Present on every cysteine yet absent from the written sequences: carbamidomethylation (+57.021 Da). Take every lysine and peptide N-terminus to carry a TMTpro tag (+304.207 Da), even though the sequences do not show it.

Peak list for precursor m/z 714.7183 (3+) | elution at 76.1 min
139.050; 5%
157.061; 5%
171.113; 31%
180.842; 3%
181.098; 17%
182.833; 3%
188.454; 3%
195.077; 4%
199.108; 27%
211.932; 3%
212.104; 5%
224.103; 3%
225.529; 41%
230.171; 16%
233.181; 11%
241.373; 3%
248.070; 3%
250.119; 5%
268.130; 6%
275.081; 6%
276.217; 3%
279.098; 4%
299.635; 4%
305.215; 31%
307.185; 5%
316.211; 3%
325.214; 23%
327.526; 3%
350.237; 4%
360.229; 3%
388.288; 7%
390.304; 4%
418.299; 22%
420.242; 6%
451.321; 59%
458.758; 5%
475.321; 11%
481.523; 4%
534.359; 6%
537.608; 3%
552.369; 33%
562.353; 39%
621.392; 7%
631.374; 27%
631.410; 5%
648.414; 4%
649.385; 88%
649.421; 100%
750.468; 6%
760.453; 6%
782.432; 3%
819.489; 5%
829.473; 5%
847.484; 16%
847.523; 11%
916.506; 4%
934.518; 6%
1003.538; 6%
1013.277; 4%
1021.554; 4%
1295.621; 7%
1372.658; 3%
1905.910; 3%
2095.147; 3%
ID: LGSSPTSSCNPTPTK (0.99)
Mods: only the fixed ones; Calculated monoisotopic mass: 2141.1284 Da; Precursor neutral mass: 2141.133 Da; Order not shown by the fragments: P5-T6, C9-N10
Fragment matches: internal PT-28 171.11; internal PT-18 181.10; internal PT 199.11; internal NP 212.10; internal SC 248.07; internal CN 275.08; cleaved tag 305.22; y3-18^2 316.21; y3^2 325.21; a1 390.30; b1 418.30; y1 451.32; b2 475.32; a3 534.36; y2 552.37; b3 562.35; a4 621.39; b4-18 631.37; y3-18 631.41; b4 649.39; y3 649.42; y4 750.47; a6 819.49; b6-18 829.47; b6 847.48; y5 847.52; b7-18 916.51; b7 934.52; b8-18 1003.54; b8 1021.55; b10 1295.62

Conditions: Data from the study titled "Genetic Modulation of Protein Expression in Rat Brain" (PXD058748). Taxonomy: Rattus norvegicus. Experimental condition: material: whole brain. Digest: trypsin. Peptides were fragmented with HCD and the spectra were recorded on Orbitrap Fusion.